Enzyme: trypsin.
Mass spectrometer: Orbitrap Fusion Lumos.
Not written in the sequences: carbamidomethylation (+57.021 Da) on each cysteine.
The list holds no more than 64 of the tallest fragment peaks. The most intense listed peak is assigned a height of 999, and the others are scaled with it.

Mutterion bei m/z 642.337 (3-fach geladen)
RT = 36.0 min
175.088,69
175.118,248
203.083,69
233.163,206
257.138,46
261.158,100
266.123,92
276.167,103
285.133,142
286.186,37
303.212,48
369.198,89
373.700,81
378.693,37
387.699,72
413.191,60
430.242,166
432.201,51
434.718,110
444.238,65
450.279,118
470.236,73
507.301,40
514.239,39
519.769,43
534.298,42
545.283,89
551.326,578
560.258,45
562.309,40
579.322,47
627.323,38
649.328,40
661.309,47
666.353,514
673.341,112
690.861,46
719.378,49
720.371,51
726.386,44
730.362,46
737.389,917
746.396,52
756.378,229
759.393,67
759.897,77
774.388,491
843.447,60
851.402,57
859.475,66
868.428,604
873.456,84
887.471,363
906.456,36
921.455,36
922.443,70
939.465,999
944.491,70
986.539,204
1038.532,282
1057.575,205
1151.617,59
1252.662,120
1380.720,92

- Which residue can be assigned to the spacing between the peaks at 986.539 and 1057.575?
  It works out to 71.036, which fits alanine (A) (residue mass 71.037).

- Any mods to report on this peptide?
  No, none to report.

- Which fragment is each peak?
  - 175.118: y(1) +R
- 303.212: y(2) +K
- 450.279: y(3) +F
- 551.326: y(4) +T
- 276.167: y(4)²⁺
- 666.353: y(5) +D
- 737.389: y(6) +A
- 369.198: y(6)²⁺
- 868.428: y(7) +M
- 434.718: y(7)²⁺
- 939.465: y(8) +A
- 470.236: y(8)²⁺
- 1038.532: y(9) +V
- 519.769: y(9)²⁺
- 1151.617: y(10) +L
- 1252.662: y(11) +T
- 1380.720: y(12) +Q
- 690.861: y(12)²⁺
- 759.393: y(13)²⁺ +H
- 906.456: y(15)²⁺ +FF
- 261.158: b(2) +IF
- 545.283: b(4) +FH
- 673.341: b(5) +Q
- 774.388: b(6) +T
- 387.699: b(6)²⁺
- 887.471: b(7) +L
- 444.238: b(7)²⁺
- 986.539: b(8) +V
- 1057.575: b(9) +A
- 286.186: y(2)-NH3
- 534.298: y(4)-NH3
- 649.328: y(5)-NH3
- 719.378: y(6)-H2O
- 851.402: y(7)-NH3
- 921.455: y(8)-H2O
- 922.443: y(8)-NH3
- 756.378: b(6)-H2O
- 378.693: b(6)-H2O²⁺
- 233.163: a(2)
- 746.396: a(6)
- 859.475: a(7)
- 175.088: int. AM-CO
- 203.083: int. AM
- 257.138: int. FH-CO
- 266.123: int. HQ
- 285.133: int. FH
- 413.191: int. FHQ
- 432.201: int. FFH
- 514.239: int. FHQT
- 560.258: int. FFHQ
- 759.897: y(13)²⁺+i

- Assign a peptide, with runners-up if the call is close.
  IFFHQTLVAMADTFKR
Confidence: 99%

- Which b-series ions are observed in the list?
  b2, b4, b5, b6, b7, b8 and b9.

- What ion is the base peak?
  mz=939.465; ion=y(8); description=the last 8 residues (AMADTFKR), charge 1+

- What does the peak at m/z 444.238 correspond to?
  m/z 444.238: b(7)²⁺, the first 7 residues (IFFHQTL), charge 2+.

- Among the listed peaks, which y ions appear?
  y1, y2, y3, y4, y5, y6, y7, y8, y9, y10, y11, y12, y13 and y15.